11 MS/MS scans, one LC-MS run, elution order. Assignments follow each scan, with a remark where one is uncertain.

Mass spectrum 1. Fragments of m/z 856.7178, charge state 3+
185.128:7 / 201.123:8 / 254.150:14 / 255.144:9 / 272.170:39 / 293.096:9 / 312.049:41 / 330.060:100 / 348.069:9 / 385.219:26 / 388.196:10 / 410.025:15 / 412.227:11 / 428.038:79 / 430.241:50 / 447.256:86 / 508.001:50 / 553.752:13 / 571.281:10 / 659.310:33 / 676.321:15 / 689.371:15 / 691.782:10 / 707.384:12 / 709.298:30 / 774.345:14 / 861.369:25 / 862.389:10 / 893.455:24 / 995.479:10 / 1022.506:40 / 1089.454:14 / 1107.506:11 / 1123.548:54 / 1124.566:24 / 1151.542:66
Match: EVRPPAGWEEPGSSNNSDNN[Deamidated]GTPR
Confidence: probable, 90%
Calculated monoisotopic mass: 2567.1273 Da
Precursor error: +1.7 ppm
Intensity explained: 47%
Neutral mass: 2567.132 Da
Residues whose order the peaks leave open: E1-R3, P4-G7, P11-S14, N19-N20, G21-T22, P23-R24
Peak labels:
185.128:7 n/a / 201.123:8 a2 / 254.150:14 n/a / 255.144:9 y2-NH3 / 272.170:39 y2 / 293.096:9 n/a / 312.049:41 n/a / 330.060:100 n/a / 348.069:9 n/a / 385.219:26 b3 / 388.196:10 n/a / 410.025:15 n/a / 412.227:11 y4-H2O / 428.038:79 n/a / 430.241:50 y4 / 447.256:86 n/a / 508.001:50 n/a / 553.752:13 n/a / 571.281:10 n/a / 659.310:33 y6 / 676.321:15 n/a / 689.371:15 b7-H2O / 691.782:10 n/a / 707.384:12 b7 / 709.298:30 y14 2+ / 774.345:14 y7 / 861.369:25 y8 / 862.389:10 n/a / 893.455:24 b8 / 995.479:10 n/a / 1022.506:40 b9 / 1089.454:14 y10 / 1107.506:11 n/a / 1123.548:54 a10 / 1124.566:24 n/a / 1151.542:66 b10

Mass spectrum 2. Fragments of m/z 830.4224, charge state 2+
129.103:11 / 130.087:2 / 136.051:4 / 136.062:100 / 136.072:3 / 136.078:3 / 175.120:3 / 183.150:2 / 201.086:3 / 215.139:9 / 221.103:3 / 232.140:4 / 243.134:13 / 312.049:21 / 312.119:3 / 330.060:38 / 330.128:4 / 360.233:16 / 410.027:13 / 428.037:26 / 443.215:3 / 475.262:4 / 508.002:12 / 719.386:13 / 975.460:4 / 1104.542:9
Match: IEEALGEQAPFN[Deamidated]GRK
Confidence: probable, 90%
Calculated monoisotopic mass: 1658.8264 Da
Precursor error: +2.3 ppm
Intensity explained: 27%
Source protein: Enolase (eno, A6TD53)
Taxon: Klebsiella pneumoniae
Neutral mass: 1658.830 Da
Residues whose order the peaks leave open: I1-E2, E3-A4, G6-A9, P10-F11, G13-K15
Peak labels:
129.103:11 y1-H2O / 130.087:2 y1-NH3 / 136.051:4 n/a / 136.062:100 n/a / 136.072:3 n/a / 136.078:3 n/a / 175.120:3 n/a / 183.150:2 n/a / 201.086:3 n/a / 215.139:9 a2 / 221.103:3 n/a / 232.140:4 n/a / 243.134:13 b2 / 312.049:21 n/a / 312.119:3 internal-EEA-H2O / 330.060:38 n/a / 330.128:4 internal-EEA / 360.233:16 y3 / 410.027:13 n/a / 428.037:26 n/a / 443.215:3 b4 / 475.262:4 y4 / 508.002:12 n/a / 719.386:13 y6 / 975.460:4 n/a / 1104.542:9 y10

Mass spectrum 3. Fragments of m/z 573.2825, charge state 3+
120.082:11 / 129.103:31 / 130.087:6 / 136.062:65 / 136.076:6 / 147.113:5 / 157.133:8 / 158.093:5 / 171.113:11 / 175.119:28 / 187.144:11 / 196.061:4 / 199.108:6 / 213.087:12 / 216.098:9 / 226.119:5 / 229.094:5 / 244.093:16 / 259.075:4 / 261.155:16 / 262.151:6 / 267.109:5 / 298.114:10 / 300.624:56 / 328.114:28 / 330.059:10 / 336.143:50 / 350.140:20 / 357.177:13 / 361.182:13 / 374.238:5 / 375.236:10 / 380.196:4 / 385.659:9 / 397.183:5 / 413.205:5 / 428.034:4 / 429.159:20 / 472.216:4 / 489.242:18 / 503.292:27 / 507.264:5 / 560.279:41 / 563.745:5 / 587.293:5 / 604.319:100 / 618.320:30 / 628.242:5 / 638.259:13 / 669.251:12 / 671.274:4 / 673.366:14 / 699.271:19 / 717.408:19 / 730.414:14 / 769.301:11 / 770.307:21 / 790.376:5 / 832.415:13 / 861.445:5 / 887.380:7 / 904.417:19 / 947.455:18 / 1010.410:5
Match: DNSVALTINGDN[Deamidated]GAISR
Confidence: probable, 90%
Calculated monoisotopic mass: 1716.8279 Da
Precursor error: -1.3 ppm
Intensity explained: 14%
Source protein: Outer membrane lipoprotein YfeY (yfeY, A0A486D8S2)
Taxon: Klebsiella pneumoniae
Neutral mass: 1716.826 Da
Residues whose order the peaks leave open: D1-I8, G10-D11, G13-A14
Peak labels:
120.082:11 n/a / 129.103:31 n/a / 130.087:6 n/a / 136.062:65 n/a / 136.076:6 n/a / 147.113:5 n/a / 157.133:8 n/a / 158.093:5 y1-NH3 / 171.113:11 n/a / 175.119:28 y1 / 187.144:11 n/a / 196.061:4 n/a / 199.108:6 n/a / 213.087:12 n/a / 216.098:9 n/a / 226.119:5 n/a / 229.094:5 n/a / 244.093:16 n/a / 259.075:4 n/a / 261.155:16 n/a / 262.151:6 y2 / 267.109:5 n/a / 298.114:10 n/a / 300.624:56 n/a / 328.114:28 n/a / 330.059:10 n/a / 336.143:50 n/a / 350.140:20 n/a / 357.177:13 n/a / 361.182:13 n/a / 374.238:5 n/a / 375.236:10 y3 / 380.196:4 n/a / 385.659:9 n/a / 397.183:5 n/a / 413.205:5 n/a / 428.034:4 n/a / 429.159:20 n/a / 472.216:4 n/a / 489.242:18 n/a / 503.292:27 y5 / 507.264:5 n/a / 560.279:41 n/a / 563.745:5 n/a / 587.293:5 n/a / 604.319:100 n/a / 618.320:30 y6 / 628.242:5 n/a / 638.259:13 n/a / 669.251:12 n/a / 671.274:4 n/a / 673.366:14 n/a / 699.271:19 n/a / 717.408:19 n/a / 730.414:14 n/a / 769.301:11 n/a / 770.307:21 n/a / 790.376:5 y8 / 832.415:13 n/a / 861.445:5 n/a / 887.380:7 y9-NH3 / 904.417:19 y9 / 947.455:18 n/a / 1010.410:5 n/a

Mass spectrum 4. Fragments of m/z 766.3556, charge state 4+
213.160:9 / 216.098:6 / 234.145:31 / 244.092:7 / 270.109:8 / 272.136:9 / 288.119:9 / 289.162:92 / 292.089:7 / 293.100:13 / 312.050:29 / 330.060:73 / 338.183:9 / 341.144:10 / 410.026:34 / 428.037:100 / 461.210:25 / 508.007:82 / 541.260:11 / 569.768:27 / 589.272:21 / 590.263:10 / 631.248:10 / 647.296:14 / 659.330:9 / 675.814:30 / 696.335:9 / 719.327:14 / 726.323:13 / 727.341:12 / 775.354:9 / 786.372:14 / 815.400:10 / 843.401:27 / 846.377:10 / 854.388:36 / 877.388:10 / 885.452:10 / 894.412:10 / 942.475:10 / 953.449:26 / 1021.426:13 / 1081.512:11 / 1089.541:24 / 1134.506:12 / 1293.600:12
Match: [Carbamidomethyl]-VLSDSHFVFYNNTTSPDGAVQHQGDNR
Confidence: possible, 45%
Could also be: VLSDSH[Carbamidomethyl]FVFYNNTTSPDGAVQHQGDNR (unlikely, 25%)
Localization is not certain.
Neutral mass: 3061.393 Da
Peak labels under the best match:
213.160:9 n/a / 216.098:6 n/a / 234.145:31 n/a / 244.092:7 internal-DGA / 270.109:8 internal-PDG / 272.136:9 y2-NH3 / 288.119:9 n/a / 289.162:92 y2 / 292.089:7 n/a / 293.100:13 n/a / 312.050:29 n/a / 330.060:73 n/a / 338.183:9 n/a / 341.144:10 internal-PDGA / 410.026:34 n/a / 428.037:100 n/a / 461.210:25 y4 / 508.007:82 n/a / 541.260:11 y10 2+ / 569.768:27 n/a / 589.272:21 y5 / 590.263:10 y11-NH3 2+ / 631.248:10 n/a / 647.296:14 y12 2+ / 659.330:9 n/a / 675.814:30 n/a / 696.335:9 b6 / 719.327:14 n/a / 726.323:13 y6 / 727.341:12 n/a / 775.354:9 n/a / 786.372:14 n/a / 815.400:10 a7 / 843.401:27 b7 / 846.377:10 n/a / 854.388:36 y7 / 877.388:10 n/a / 885.452:10 n/a / 894.412:10 n/a / 942.475:10 b8 / 953.449:26 y8 / 1021.426:13 n/a / 1081.512:11 y10 / 1089.541:24 b9 / 1134.506:12 n/a / 1293.600:12 y12

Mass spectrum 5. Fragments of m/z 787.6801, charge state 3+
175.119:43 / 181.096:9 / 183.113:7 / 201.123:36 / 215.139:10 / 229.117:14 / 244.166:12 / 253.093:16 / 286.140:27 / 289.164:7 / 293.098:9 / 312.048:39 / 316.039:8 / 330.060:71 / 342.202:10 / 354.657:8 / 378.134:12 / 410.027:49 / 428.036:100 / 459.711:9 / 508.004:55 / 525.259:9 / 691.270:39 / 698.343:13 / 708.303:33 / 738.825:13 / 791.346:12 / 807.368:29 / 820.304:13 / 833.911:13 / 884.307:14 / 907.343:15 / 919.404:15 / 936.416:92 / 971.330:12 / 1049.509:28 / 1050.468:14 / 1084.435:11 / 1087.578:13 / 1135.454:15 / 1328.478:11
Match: DHLNGNGVEIIDISPM[Oxidation]GC[Glutathione]R
Confidence: probable, 85%
Calculated monoisotopic mass: 2360.0195 Da
Precursor error: -0.4 ppm
Intensity explained: 45%
Neutral mass: 2360.018 Da
Residues whose order the peaks leave open: D1-H2, L3-G7, I11-D12, P15-C18
Peak labels:
175.119:43 y1 / 181.096:9 n/a / 183.113:7 n/a / 201.123:36 n/a / 215.139:10 n/a / 229.117:14 n/a / 244.166:12 n/a / 253.093:16 b2 / 286.140:27 internal-GVE / 289.164:7 n/a / 293.098:9 n/a / 312.048:39 n/a / 316.039:8 n/a / 330.060:71 n/a / 342.202:10 internal-VEI / 354.657:8 b7 2+ / 378.134:12 n/a / 410.027:49 n/a / 428.036:100 n/a / 459.711:9 b9-H2O 2+ / 508.004:55 n/a / 525.259:9 b10 2+ / 691.270:39 b7-NH3 / 698.343:13 n/a / 708.303:33 b7 / 738.825:13 n/a / 791.346:12 n/a / 807.368:29 b8 / 820.304:13 y5-CH4SO / 833.911:13 n/a / 884.307:14 y5 / 907.343:15 y6-CH4SO / 919.404:15 b9-NH3 / 936.416:92 b9 / 971.330:12 y6 / 1049.509:28 b10 / 1050.468:14 n/a / 1084.435:11 y7 / 1087.578:13 n/a / 1135.454:15 y8-CH4SO / 1328.478:11 n/a

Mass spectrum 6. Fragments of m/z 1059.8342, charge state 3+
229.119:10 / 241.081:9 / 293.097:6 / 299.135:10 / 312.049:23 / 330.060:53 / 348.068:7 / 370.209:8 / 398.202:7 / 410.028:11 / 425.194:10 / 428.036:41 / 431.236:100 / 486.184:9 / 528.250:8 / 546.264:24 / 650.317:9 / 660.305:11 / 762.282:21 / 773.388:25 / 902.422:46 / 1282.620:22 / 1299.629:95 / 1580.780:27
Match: TWHVTYGGYTSDTQPALPSNVELNN[Deamidated]GAQR
Confidence: probable, 90%
Calculated monoisotopic mass: 3176.4799 Da
Precursor error: +0.3 ppm
Intensity explained: 62%
Source protein: Outer-membrane lipoprotein LolB (lolB, A6TAP1)
Taxon: Klebsiella pneumoniae
Neutral mass: 3176.481 Da
Residues whose order the peaks leave open: T1-H3, V4-G8, Y9-L17, P18-E22, G26-R29
Peak labels:
229.119:10 internal-VE / 241.081:9 n/a / 293.097:6 n/a / 299.135:10 internal-PSN / 312.049:23 n/a / 330.060:53 n/a / 348.068:7 n/a / 370.209:8 n/a / 398.202:7 internal-TQPA / 410.028:11 n/a / 425.194:10 b3 / 428.036:41 n/a / 431.236:100 y4 / 486.184:9 n/a / 528.250:8 n/a / 546.264:24 y5 / 650.317:9 y12 2+ / 660.305:11 y6 / 762.282:21 n/a / 773.388:25 y7 / 902.422:46 b8 / 1282.620:22 y12-NH3 / 1299.629:95 y12 / 1580.780:27 n/a

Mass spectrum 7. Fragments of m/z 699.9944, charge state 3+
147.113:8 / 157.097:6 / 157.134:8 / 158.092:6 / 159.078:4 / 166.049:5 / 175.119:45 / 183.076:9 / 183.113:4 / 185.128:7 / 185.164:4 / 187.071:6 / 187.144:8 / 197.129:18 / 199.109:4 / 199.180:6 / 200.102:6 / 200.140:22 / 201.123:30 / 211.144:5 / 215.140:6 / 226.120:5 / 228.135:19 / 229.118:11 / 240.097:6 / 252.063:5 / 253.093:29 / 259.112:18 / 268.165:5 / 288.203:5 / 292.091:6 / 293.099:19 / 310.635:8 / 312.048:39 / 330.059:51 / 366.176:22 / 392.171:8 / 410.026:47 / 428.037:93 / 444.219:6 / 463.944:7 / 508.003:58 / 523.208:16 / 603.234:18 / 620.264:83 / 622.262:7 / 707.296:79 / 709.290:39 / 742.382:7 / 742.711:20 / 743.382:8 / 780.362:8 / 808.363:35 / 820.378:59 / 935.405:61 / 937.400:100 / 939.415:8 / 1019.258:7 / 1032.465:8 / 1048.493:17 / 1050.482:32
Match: DHLNGN[Deamidated]GVEIIDISPMGC[Carbamidomethyl]R
Confidence: possible, 50%
Could also be: DHLN[Deamidated]GNGVEIIDISPMGC[Carbamidomethyl]R (possible, 50%)
Localization is not certain.
Neutral mass: 2096.961 Da
Peak labels under the best match:
147.113:8 n/a / 157.097:6 internal-GV / 157.134:8 n/a / 158.092:6 y1-NH3 / 159.078:4 n/a / 166.049:5 n/a / 175.119:45 y1 / 183.076:9 n/a / 183.113:4 internal-IS-H2O / 185.128:7 n/a / 185.164:4 n/a / 187.071:6 n/a / 187.144:8 n/a / 197.129:18 n/a / 199.109:4 n/a / 199.180:6 n/a / 200.102:6 n/a / 200.140:22 internal-LN-CO / 201.123:30 internal-IS / 211.144:5 n/a / 215.140:6 n/a / 226.120:5 n/a / 228.135:19 internal-LN / 229.118:11 internal-VE / 240.097:6 n/a / 252.063:5 n/a / 253.093:29 b2 / 259.112:18 n/a / 268.165:5 n/a / 288.203:5 n/a / 292.091:6 n/a / 293.099:19 n/a / 310.635:8 y5 2+ / 312.048:39 n/a / 330.059:51 n/a / 366.176:22 b3 / 392.171:8 y3 / 410.026:47 n/a / 428.037:93 n/a / 444.219:6 n/a / 463.944:7 n/a / 508.003:58 n/a / 523.208:16 y4 / 603.234:18 y5-NH3 / 620.264:83 y5 / 622.262:7 n/a / 707.296:79 y6 / 709.290:39 b7 / 742.382:7 n/a / 742.711:20 n/a / 743.382:8 n/a / 780.362:8 a8 / 808.363:35 b8 / 820.378:59 y7 / 935.405:61 y8 / 937.400:100 b9 / 939.415:8 n/a / 1019.258:7 n/a / 1032.465:8 b10-H2O / 1048.493:17 y9 / 1050.482:32 b10

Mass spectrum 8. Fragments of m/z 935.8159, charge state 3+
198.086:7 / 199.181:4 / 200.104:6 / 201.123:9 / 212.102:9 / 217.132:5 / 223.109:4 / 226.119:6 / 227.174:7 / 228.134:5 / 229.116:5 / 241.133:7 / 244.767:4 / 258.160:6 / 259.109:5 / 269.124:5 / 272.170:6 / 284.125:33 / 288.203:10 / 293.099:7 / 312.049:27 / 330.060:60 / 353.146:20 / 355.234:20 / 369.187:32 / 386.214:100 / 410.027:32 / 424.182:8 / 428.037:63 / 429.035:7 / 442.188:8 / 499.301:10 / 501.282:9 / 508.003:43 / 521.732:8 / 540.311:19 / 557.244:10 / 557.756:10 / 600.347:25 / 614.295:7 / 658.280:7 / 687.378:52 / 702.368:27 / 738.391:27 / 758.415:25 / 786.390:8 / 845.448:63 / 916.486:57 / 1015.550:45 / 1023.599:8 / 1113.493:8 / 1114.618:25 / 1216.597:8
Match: LLQANPFSSSSTPADSAVVASATTIPNR at M+3
Confidence: possible, 60%
Neutral mass: 2804.426 Da (M+3 peak)
Peak labels:
198.086:7 n/a / 199.181:4 a2 / 200.104:6 n/a / 201.123:9 n/a / 212.102:9 n/a / 217.132:5 n/a / 223.109:4 n/a / 226.119:6 n/a / 227.174:7 b2 / 228.134:5 n/a / 229.116:5 n/a / 241.133:7 n/a / 244.767:4 n/a / 258.160:6 n/a / 259.109:5 n/a / 269.124:5 n/a / 272.170:6 n/a / 284.125:33 internal-PAD / 288.203:10 n/a / 293.099:7 n/a / 312.049:27 n/a / 330.060:60 n/a / 353.146:20 n/a / 355.234:20 b3 / 369.187:32 y3-NH3 / 386.214:100 y3 / 410.027:32 n/a / 424.182:8 n/a / 428.037:63 n/a / 429.035:7 n/a / 442.188:8 n/a / 499.301:10 y4 / 501.282:9 n/a / 508.003:43 n/a / 521.732:8 n/a / 540.311:19 b5 / 557.244:10 n/a / 557.756:10 n/a / 600.347:25 y5 / 614.295:7 n/a / 658.280:7 n/a / 687.378:52 n/a / 702.368:27 n/a / 738.391:27 n/a / 758.415:25 n/a / 786.390:8 n/a / 845.448:63 n/a / 916.486:57 n/a / 1015.550:45 n/a / 1023.599:8 n/a / 1113.493:8 n/a / 1114.618:25 n/a / 1216.597:8 b12-NH3

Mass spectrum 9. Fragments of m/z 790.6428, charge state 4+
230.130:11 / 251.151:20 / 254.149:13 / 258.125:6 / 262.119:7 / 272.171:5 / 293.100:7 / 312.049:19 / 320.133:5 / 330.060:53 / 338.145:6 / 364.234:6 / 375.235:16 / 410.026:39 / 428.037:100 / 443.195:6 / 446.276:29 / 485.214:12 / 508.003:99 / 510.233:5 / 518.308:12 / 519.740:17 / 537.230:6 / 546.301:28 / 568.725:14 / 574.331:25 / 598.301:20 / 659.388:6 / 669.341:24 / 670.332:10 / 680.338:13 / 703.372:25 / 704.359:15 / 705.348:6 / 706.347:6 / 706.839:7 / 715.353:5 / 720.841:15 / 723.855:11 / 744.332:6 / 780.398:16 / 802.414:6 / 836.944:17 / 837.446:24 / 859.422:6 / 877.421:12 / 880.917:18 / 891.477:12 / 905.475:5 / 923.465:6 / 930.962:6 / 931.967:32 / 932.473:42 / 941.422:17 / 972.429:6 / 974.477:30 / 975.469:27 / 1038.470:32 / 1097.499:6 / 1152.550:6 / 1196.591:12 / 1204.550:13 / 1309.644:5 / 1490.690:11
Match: HAEFLAQQDGVIHLLHVLPGS[Phospho]ASFTM[Oxidation]SR at M+2
Confidence: probable, 90%
Could also be: HAEFLAQQDGVIHLLHVLPGSAS[Phospho]FTM[Oxidation]SR at M+2 (unlikely, 10%)
Localization is not certain.
Calculated monoisotopic mass: 3156.5216 Da
Intensity explained: 24%
Neutral mass: 3158.542 Da (M+2 peak)
Residues whose order the peaks leave open: H1-E3, Q7-G10, V11-I12, V17-L18, P19-A22, S23-F24, T25-R28
Peak labels under the best match:
230.130:11 n/a / 251.151:20 n/a / 254.149:13 n/a / 258.125:6 n/a / 262.119:7 n/a / 272.171:5 n/a / 293.100:7 n/a / 312.049:19 n/a / 320.133:5 b3-H2O / 330.060:53 n/a / 338.145:6 b3 / 364.234:6 internal-IHL / 375.235:16 n/a / 410.026:39 n/a / 428.037:100 n/a / 443.195:6 n/a / 446.276:29 n/a / 485.214:12 b4 / 508.003:99 n/a / 510.233:5 y4 / 518.308:12 n/a / 519.740:17 y10-H3PO4 2+ / 537.230:6 n/a / 546.301:28 n/a / 568.725:14 y10 2+ / 574.331:25 n/a / 598.301:20 b5 / 659.388:6 n/a / 669.341:24 b6 / 670.332:10 n/a / 680.338:13 y6-CH4SO / 703.372:25 n/a / 704.359:15 n/a / 705.348:6 n/a / 706.347:6 n/a / 706.839:7 n/a / 715.353:5 b13-NH3 2+ / 720.841:15 n/a / 723.855:11 b13 2+ / 744.332:6 y6 / 780.398:16 b14 2+ / 802.414:6 n/a / 836.944:17 b15 2+ / 837.446:24 b15 2+ iso1 / 859.422:6 n/a / 877.421:12 n/a / 880.917:18 n/a / 891.477:12 n/a / 905.475:5 b16 2+ / 923.465:6 n/a / 930.962:6 n/a / 931.967:32 n/a / 932.473:42 n/a / 941.422:17 y9-H3PO4 / 972.429:6 n/a / 974.477:30 n/a / 975.469:27 n/a / 1038.470:32 y10-H3PO4 / 1097.499:6 b10 / 1152.550:6 n/a / 1196.591:12 n/a / 1204.550:13 n/a / 1309.644:5 b12 / 1490.690:11 n/a

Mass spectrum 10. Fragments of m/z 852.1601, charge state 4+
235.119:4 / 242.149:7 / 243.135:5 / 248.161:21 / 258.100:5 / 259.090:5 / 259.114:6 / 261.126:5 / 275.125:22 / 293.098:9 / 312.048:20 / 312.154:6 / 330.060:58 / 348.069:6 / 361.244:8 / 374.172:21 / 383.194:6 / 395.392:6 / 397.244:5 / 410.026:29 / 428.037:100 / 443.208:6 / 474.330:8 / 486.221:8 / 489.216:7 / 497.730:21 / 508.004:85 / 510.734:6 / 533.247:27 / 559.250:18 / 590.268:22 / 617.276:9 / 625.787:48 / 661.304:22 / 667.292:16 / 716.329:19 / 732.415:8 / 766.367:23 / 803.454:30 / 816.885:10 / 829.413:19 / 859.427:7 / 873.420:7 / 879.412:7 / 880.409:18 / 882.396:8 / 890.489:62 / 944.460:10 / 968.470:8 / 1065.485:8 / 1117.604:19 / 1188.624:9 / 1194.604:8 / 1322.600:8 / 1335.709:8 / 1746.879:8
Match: HHQTYVNNANAALES[Phospho]LPEFANLSAEELITK at M+1
Confidence: confident, 99%
Calculated monoisotopic mass: 3403.6086 Da
Intensity explained: 50%
Neutral mass: 3404.611 Da (M+1 peak)
Residues whose order the peaks leave open: Q3-Y5, L13-E18, F19-A20, N21-L22, T29-K30
Peak labels:
235.119:4 n/a / 242.149:7 n/a / 243.135:5 internal-LE / 248.161:21 y2 / 258.100:5 n/a / 259.090:5 n/a / 259.114:6 n/a / 261.126:5 n/a / 275.125:22 b2 / 293.098:9 n/a / 312.048:20 n/a / 312.154:6 n/a / 330.060:58 n/a / 348.069:6 n/a / 361.244:8 y3 / 374.172:21 internal-PEF / 383.194:6 n/a / 395.392:6 n/a / 397.244:5 n/a / 410.026:29 n/a / 428.037:100 n/a / 443.208:6 n/a / 474.330:8 y4 / 486.221:8 b4-H2O / 489.216:7 b8-NH3 2+ / 497.730:21 b8 2+ / 508.004:85 n/a / 510.734:6 n/a / 533.247:27 b9 2+ / 559.250:18 internal-PEFAN / 590.268:22 b10 2+ / 617.276:9 b11-NH3 2+ / 625.787:48 b11 2+ / 661.304:22 b12 2+ / 667.292:16 b5 / 716.329:19 n/a / 732.415:8 y6 / 766.367:23 b6 / 803.454:30 y7 / 816.885:10 b15-H3PO4 2+ / 829.413:19 n/a / 859.427:7 n/a / 873.420:7 b16-H3PO4 2+ / 879.412:7 n/a / 880.409:18 b7 / 882.396:8 n/a / 890.489:62 y8 / 944.460:10 n/a / 968.470:8 n/a / 1065.485:8 b9 / 1117.604:19 y10 / 1188.624:9 n/a / 1194.604:8 n/a / 1322.600:8 n/a / 1335.709:8 y12 / 1746.879:8 n/a

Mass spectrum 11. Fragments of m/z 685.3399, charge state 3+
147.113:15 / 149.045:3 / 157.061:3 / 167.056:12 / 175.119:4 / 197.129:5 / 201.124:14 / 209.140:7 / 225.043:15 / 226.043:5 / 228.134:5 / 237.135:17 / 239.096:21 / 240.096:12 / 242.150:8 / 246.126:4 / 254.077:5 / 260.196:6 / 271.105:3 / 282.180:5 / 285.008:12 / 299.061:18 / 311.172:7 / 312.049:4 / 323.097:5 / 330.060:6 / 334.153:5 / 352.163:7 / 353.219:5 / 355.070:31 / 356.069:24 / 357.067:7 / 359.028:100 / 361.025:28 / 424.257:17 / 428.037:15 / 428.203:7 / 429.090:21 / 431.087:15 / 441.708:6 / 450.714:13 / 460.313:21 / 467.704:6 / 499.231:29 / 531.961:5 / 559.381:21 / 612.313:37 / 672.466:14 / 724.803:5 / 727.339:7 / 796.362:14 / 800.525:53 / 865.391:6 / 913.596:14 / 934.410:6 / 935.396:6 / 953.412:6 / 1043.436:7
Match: HVDFIDS[Phospho]SC[Carbamidomethyl]LGALVSILK
Confidence: likely, 65%
Could also be: HVDFIDSS[Phospho]C[Carbamidomethyl]LGALVSILK (unlikely, 35%)
Localization is not certain.
Neutral mass: 2052.998 Da
Peak labels under the best match:
147.113:15 y1 / 149.045:3 n/a / 157.061:3 n/a / 167.056:12 n/a / 175.119:4 n/a / 197.129:5 n/a / 201.124:14 n/a / 209.140:7 a2 / 225.043:15 n/a / 226.043:5 n/a / 228.134:5 n/a / 237.135:17 b2 / 239.096:21 n/a / 240.096:12 n/a / 242.150:8 internal-LGA / 246.126:4 n/a / 254.077:5 n/a / 260.196:6 y2 / 271.105:3 n/a / 282.180:5 n/a / 285.008:12 n/a / 299.061:18 n/a / 311.172:7 n/a / 312.049:4 n/a / 323.097:5 n/a / 330.060:6 n/a / 334.153:5 b3-H2O / 352.163:7 b3 / 353.219:5 n/a / 355.070:31 n/a / 356.069:24 n/a / 357.067:7 n/a / 359.028:100 n/a / 361.025:28 n/a / 424.257:17 n/a / 428.037:15 n/a / 428.203:7 n/a / 429.090:21 n/a / 431.087:15 n/a / 441.708:6 n/a / 450.714:13 n/a / 460.313:21 y4 / 467.704:6 n/a / 499.231:29 b4 / 531.961:5 n/a / 559.381:21 y5 / 612.313:37 b5 / 672.466:14 y6 / 724.803:5 n/a / 727.339:7 b6 / 796.362:14 b7-H3PO4 / 800.525:53 y8 / 865.391:6 n/a / 913.596:14 n/a / 934.410:6 n/a / 935.396:6 n/a / 953.412:6 n/a / 1043.436:7 b9-H3PO4

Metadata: This one is from Klebsiella pneumoniae. Protease for the digest: trypsin. What were the spectra measured on? TripleTOF 5600.